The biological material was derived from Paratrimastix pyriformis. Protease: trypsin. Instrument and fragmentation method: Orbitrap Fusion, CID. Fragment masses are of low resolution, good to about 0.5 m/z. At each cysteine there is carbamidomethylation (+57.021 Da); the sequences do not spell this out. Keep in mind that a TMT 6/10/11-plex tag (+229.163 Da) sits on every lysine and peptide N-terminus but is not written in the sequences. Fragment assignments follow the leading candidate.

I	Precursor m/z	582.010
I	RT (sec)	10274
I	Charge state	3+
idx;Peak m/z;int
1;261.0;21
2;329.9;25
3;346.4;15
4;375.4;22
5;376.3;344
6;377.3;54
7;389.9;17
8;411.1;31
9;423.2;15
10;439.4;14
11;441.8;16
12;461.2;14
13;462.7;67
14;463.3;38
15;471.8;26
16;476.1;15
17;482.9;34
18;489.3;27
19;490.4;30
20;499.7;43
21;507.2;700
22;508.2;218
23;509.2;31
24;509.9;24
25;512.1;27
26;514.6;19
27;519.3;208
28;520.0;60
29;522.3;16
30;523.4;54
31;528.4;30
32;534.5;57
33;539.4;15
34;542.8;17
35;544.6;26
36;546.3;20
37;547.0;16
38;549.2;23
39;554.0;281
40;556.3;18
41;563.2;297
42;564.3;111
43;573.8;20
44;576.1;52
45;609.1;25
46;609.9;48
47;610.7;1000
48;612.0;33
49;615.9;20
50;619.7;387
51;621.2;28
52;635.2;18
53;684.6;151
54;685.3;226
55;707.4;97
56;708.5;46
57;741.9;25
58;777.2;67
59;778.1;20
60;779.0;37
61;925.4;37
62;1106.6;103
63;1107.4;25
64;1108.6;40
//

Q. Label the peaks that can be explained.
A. [(610.7, "b9-H2O^2"), (507.2, "y2"), (619.7, "b9^2"), (376.3, "y1"), (563.2, "b8^2"), (554.0, "b8-H2O^2"), (685.3, "b10^2"), (508.2, "y2 13C"), (519.3, "b7^2"), (1106.6, "b8-H2O"), (707.4, "y4"), (462.7, "b6^2"), (377.3, "y1 13C"), (708.5, "y4 13C"), (612.0, "y9^2"), (489.3, "y2-H2O"), (1107.4, "b8-H2O 13C")]

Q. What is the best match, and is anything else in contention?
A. EYLAAFLSLMK (0.99)

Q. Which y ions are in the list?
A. y1, y2, y4 and y9.

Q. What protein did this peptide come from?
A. Serine/threonine-protein kinase EDR1 (PAPYR_1364, A0ABQ8UST4), residues 170 to 180.

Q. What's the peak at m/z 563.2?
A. m/z 563.2 is due to b8^2, that is, the first 8 residues (EYLAAFLS), charge 2+.

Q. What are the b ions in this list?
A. b6, b7, b8, b9 and b10.